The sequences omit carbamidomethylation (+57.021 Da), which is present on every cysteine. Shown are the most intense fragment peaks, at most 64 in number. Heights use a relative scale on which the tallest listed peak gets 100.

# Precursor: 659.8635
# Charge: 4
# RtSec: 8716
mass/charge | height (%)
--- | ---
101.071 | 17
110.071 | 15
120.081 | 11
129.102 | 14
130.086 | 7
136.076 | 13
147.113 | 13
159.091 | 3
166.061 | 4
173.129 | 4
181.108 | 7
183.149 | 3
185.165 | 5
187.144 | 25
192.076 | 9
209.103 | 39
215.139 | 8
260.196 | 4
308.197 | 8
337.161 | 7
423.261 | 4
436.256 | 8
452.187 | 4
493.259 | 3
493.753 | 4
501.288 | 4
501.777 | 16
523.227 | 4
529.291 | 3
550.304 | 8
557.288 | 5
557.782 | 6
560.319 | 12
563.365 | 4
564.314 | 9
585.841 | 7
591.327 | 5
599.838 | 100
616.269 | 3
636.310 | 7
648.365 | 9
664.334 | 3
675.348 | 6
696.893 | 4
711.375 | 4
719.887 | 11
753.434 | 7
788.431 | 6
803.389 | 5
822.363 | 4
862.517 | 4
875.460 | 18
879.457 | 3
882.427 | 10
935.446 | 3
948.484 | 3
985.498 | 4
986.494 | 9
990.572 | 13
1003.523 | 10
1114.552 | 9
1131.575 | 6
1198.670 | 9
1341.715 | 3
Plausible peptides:
* AHQDALPRLPVPPLQQSLDHYLK | very strong
Modified residues: none
Elemental formula: C120H190N34O33
Theoretical neutral mass: 2635.4235 Da
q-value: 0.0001
From protein: Carnitine O-acetyltransferase (CRAT, P43155)
Residues: 30-52
Observed mass: 2635.425 Da
Assignments: [(599.838, "b_11++"), (209.103, "b_2"), (875.460, "y_7"), (101.071, "imm(Q)"), (501.777, "b_9++"), (110.071, "imm(H)"), (129.102, "y_1-H2O"), (136.076, "imm(Y)"), (147.113, "y_1"), (560.319, "y_4"), (719.887, "y_12++"), (1003.523, "y_8"), (986.494, "y_8-NH3"), (1198.670, "b_11"), (648.365, "b_12++"), (1114.552, "y_9-NH3"), (564.314, "int PPLQQ"), (550.304, "b_10++"), (308.197, "int PPL"), (436.256, "int PPLQ"), (130.086, "y_1-NH3"), (636.310, "b_6"), (337.161, "b_3"), (753.434, "b_14++"), (181.108, "a_2"), (1131.575, "y_9"), (788.431, "y_6"), (557.782, "y_9-NH3++"), (675.348, "y_5"), (557.288, "y_9-H2O++"), (591.327, "b_11-NH3++"), (563.365, "int PRLPV"), (423.261, "y_3"), (711.375, "y_12-NH3++"), (260.196, "y_2"), (493.753, "y_8-NH3++"), (696.893, "b_13++"), (523.227, "b_5"), (452.187, "b_4"), (1341.715, "y_11"), (493.259, "b_9-NH3++")]

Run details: Taxon: Homo sapiens. Experimental condition: material: brain; extract: sarkosyl-insoluble fraction; method: label-free LC-MS/MS, Q Exactive Plus. Digestion was done with trypsin. Fragmentation was done with HCD.